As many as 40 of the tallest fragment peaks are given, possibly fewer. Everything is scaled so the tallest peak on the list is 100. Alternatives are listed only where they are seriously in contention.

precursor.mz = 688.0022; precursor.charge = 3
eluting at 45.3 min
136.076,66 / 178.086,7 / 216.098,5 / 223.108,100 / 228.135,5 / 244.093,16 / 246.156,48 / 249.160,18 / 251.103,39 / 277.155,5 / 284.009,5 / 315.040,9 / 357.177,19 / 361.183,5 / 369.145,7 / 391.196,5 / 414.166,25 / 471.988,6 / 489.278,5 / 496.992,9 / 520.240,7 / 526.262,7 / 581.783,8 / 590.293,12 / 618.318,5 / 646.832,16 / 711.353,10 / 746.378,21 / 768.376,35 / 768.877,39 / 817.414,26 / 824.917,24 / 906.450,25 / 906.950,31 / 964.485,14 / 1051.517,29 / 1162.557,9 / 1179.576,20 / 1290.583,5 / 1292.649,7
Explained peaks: [(136.076, "Y immonium"), (216.098, "QS internal"), (223.108, "a2"), (228.135, "LN internal"), (244.093, "NE internal"), (246.156, "y2"), (249.160, "YL-CO internal"), (251.103, "b2"), (277.155, "YL internal"), (357.177, "LNE internal"), (361.183, "y3"), (391.196, "YLN internal"), (414.166, "b3"), (489.278, "y4"), (520.240, "YLNE internal"), (526.262, "y10++"), (581.783, "y11-NH3++"), (590.293, "y11++"), (618.318, "y5"), (646.832, "y12++"), (711.353, "y13++"), (746.378, "y7"), (768.376, "y14++"), (768.877, "y14++ 13C"), (817.414, "y8"), (824.917, "y15++"), (906.450, "y16++"), (906.950, "y16++ 13C"), (964.485, "y9"), (1051.517, "y10"), (1162.557, "y11-NH3"), (1179.576, "y11"), (1292.649, "y12")]
Candidates:
#1 SYYLNEIQSFAGAEKDAR (0.99)
Modified residues: none
Monoisotopic mass: 2060.9803 Da
Error: +2.1 ppm
Source protein: Speriolin-like protein (SPATC1L, Q9H0A9)
Position in protein: 177-194
Residues whose order the peaks leave open: S1-Y2, G12-A13, A17-R18

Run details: The sample was prepared from Homo sapiens. The proteins had been digested by trypsin. Fragmentation type: HCD.